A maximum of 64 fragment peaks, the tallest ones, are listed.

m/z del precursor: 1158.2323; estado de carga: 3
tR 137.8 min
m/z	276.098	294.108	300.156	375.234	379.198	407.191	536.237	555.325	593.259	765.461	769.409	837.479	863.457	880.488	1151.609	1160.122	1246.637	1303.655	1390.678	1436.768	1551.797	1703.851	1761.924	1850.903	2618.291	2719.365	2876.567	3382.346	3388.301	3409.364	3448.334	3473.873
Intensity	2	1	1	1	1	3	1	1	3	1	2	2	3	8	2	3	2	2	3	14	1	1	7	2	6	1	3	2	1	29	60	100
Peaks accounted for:
769.409  y6
1246.637  y11
1303.655  y12
1390.678  y13
1703.851  y16
1850.903  y17
2618.291  y25
294.108  b2
407.191  b3
536.237  b4
593.259  b5
276.098  b2-H2O
379.198  a3
Best candidate: (+43.01)-SYIEGYVPSQADVAVFEAISGPPPADLC(+57.02)HALR [35%] / something else [65%]
Measured neutral mass: 3471.675 Da

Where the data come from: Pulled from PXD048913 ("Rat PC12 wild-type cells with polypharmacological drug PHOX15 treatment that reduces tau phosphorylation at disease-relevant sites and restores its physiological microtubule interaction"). organism=Rattus norvegicus. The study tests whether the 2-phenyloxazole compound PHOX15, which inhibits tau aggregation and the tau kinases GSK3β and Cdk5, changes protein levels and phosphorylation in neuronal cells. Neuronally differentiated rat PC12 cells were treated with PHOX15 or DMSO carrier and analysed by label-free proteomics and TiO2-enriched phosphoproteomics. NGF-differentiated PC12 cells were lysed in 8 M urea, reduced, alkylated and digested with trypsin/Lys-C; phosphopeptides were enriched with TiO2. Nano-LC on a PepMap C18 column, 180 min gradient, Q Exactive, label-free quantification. Digestion: trypsin. Acquisition was done on Q Exactive.